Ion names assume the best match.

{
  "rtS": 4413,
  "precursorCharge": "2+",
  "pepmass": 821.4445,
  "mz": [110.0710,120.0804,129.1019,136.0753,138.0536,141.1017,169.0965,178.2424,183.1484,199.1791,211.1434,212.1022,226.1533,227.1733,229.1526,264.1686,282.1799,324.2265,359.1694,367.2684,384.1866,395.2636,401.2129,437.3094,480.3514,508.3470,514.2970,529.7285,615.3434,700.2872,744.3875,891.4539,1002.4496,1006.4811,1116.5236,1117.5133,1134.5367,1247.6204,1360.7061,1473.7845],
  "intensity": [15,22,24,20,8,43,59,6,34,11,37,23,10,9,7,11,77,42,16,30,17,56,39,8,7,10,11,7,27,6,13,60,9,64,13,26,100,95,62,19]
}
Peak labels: 401.2129: y3, 514.2970: y4, 615.3434: y5, 744.3875: y6, 891.4539: y7, 1006.4811: y8, 1134.5367: y9, 1247.6204: y10, 1360.7061: y11, 1473.7845: y12, 169.0965: b2, 282.1799: b3, 395.2636: b4, 508.3470: b5, 384.1866: y3-17, 1116.5236: y9-18, 1117.5133: y9-17, 264.1686: b3-18, 141.1017: a2, 367.2684: a4, 480.3514: a5, 183.1484: internal-PI-28, 199.1791: internal-IL-28, 211.1434: internal-PI, 227.1733: internal-IL, 324.2265: internal-PIL, 437.3094: internal-PILI, 120.0804: imm(F)
Proposed peptide: APILIQDFETLPRE
Confidence: almost certain, 99%
Modifications: none; Elemental formula: C75H120N18O23; Calculated mass: 1640.8774 Da; Species: Homo sapiens; Measured neutral mass: 1640.874 Da

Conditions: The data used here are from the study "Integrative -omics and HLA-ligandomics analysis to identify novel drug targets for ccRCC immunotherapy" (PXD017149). Organism: Homo sapiens. Recorded for this sample: material: tumor tissue; clinical group: clear cell renal cell carcinoma; extract: HLA class II peptides (Tü39 and L243 immunoprecipitation). The experiment did not involve protease digestion of the sample. Fragmentation was carried out by HCD, with LTQ Orbitrap as the instrument.